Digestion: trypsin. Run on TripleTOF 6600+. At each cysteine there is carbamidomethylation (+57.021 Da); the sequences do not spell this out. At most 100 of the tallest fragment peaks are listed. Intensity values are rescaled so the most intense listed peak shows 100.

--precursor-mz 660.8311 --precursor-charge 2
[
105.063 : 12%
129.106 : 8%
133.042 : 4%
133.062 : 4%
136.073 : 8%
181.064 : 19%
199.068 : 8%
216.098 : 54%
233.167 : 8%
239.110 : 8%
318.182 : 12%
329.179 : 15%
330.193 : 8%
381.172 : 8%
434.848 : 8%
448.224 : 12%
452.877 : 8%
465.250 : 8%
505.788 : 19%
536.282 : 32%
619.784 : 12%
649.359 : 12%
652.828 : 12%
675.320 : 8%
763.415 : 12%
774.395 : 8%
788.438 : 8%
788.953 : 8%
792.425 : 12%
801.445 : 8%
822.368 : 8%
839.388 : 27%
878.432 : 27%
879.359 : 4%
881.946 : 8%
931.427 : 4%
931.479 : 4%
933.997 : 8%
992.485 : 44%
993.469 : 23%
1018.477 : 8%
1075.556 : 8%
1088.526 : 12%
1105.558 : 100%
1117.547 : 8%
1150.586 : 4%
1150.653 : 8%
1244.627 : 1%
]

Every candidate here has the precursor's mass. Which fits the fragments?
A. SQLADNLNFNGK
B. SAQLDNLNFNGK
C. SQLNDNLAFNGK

The answer is C, SQLNDNLAFNGK. Tally of matched b and y ions: 7 for A, 3 for B and 11 for C.

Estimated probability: 99%
Annotated peaks: 199.068: b2-NH3, 216.098: b2, 318.182: y3, 329.179: b3, 448.224: y4-NH3, 465.250: y4, 536.282: y5, 649.359: y6, 763.415: y7, 839.388: b8-NH3, 878.432: y8, 992.485: y9, 1088.526: y10-NH3, 1105.558: y10, 1117.547: b10